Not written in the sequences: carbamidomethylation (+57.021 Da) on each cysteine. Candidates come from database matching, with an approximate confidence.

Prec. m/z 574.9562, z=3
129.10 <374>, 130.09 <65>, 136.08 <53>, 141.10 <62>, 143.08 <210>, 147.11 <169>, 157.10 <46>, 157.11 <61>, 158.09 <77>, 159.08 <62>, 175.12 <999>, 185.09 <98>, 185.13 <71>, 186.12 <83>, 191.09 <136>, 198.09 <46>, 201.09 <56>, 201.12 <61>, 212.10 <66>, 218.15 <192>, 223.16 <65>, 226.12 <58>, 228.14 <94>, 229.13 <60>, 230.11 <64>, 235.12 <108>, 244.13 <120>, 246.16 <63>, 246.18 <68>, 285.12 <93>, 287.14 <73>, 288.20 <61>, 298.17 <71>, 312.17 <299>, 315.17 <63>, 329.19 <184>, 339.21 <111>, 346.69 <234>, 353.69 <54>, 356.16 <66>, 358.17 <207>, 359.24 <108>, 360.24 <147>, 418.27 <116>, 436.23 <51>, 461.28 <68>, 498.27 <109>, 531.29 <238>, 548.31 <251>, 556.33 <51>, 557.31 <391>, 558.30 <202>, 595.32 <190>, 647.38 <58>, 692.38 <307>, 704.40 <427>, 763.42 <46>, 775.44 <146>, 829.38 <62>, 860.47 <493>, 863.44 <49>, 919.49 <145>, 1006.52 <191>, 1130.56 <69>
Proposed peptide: GKQGEPHEPAPPPPER
Certainty: strong
Formula: C75H115N23O24 | Monoisotopic mass: 1721.8485 Da | Precursor mass error: -1.0 ppm | Explained intensity: 34% | Cleavages seen: 7 of 15 | Taxon: Streptomyces rimosus | Residues whose order the peaks leave open: G1-K2, Q3-E8, P13-E15
Peak identities:
175.12,y1
498.27,y4
595.32,y5
298.17,y5++
692.38,y6
346.69,y6++
763.42,y7
860.47,y8
186.12,b2
157.11,y1-H2O
158.09,y1-NH3
287.14,y2-NH3
557.31,int. PAPPPP

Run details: The sample was obtained from Streptomyces rimosus subsp. rimosus. Glass-bead lysis in ammonium bicarbonate, trifluoroethanol, DTT/iodoacetamide, trypsin digestion, SepPak cleanup; nanoLC C18 67 min gradient on Q Exactive Plus, data-dependent top 10 HCD; MaxQuant label-free quantification. Protease: trypsin. Note that fragments of known charge are reported as if singly charged.